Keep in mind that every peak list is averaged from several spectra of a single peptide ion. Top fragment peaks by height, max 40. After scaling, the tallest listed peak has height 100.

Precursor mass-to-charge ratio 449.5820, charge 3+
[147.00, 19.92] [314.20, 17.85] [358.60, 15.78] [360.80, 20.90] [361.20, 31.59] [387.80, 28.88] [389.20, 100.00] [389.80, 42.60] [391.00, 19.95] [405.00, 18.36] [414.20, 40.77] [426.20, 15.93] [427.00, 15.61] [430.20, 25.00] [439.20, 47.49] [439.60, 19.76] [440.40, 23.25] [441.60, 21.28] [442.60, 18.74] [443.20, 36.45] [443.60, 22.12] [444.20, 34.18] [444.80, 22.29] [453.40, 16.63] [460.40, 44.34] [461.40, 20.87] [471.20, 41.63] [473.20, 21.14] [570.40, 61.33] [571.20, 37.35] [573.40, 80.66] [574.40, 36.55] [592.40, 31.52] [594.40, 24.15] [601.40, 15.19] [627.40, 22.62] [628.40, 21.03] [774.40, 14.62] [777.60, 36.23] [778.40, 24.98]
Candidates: {"QQDVVGFLEALK": "99%"}
Mods: none; Chemical formula: C61H99N15O19; Theoretical neutral mass: 1345.7242 Da; Cleavages seen: 5 of 11; Order not fixed by the main ion series: Q1-V4, E9-K12
Assignments:
- y7 2+, 389.20
- y5, 573.40
- b5, 570.40
- y8 2+, 439.20
- y4, 460.40
- b4, 471.20
- y5 isotope, 574.40
- y7, 777.60
- y6 2+, 361.20
- b7 2+, 387.80
- b6, 627.40
- b6 2+ or y3-NH3, 314.20
- b7, 774.40

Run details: The biological material was derived from Danio rerio. The fragments were produced by CID. The fragment scans are low resolution (about ±0.5 m/z).